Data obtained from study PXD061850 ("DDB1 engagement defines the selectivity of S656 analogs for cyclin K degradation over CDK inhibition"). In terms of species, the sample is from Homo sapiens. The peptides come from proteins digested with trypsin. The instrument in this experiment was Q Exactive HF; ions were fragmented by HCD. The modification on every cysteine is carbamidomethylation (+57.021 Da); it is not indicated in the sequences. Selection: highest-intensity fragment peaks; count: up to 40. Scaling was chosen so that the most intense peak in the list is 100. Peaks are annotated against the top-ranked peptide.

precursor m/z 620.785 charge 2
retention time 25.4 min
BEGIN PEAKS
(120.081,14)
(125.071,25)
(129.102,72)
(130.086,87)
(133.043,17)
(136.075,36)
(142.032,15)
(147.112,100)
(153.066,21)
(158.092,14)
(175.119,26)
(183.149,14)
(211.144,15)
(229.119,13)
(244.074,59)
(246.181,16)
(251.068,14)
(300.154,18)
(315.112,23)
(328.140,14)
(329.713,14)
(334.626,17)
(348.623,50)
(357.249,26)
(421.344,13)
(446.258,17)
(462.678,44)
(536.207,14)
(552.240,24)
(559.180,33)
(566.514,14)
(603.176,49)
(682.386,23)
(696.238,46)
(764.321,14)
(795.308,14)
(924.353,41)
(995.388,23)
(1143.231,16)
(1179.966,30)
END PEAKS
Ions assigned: 129.102 -> y1-H2O, 130.086 -> y1-NH3, 133.043 -> immonium C(cam), 147.112 -> y1, 229.119 -> internal-VE, 244.074 -> b2, 246.181 -> y2, 300.154 -> internal-VEA, 315.112 -> b3, 348.623 -> b6++, 446.258 -> y4, 462.678 -> b8++, 559.180 -> b5, 682.386 -> y6, 696.238 -> b6, 795.308 -> b7, 924.353 -> b8, 995.388 -> b9
Proposed sequence: [Delta:H(2)C(2)]-CGAEDHVEAVK [high]
PTMs: an acetaldehyde adduct on the N-terminus
Calculated mass: 1239.5554 Da
Matched intensity: 61%
Bond coverage: 8 of 10
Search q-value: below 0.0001
Protein: Alanyl-tRNA editing protein Aarsd1 (AARSD1, Q9BTE6)
Location: 266-276
Measured neutral mass: 1239.555 Da
Residues the ladder does not order: C1-G2, E4-D5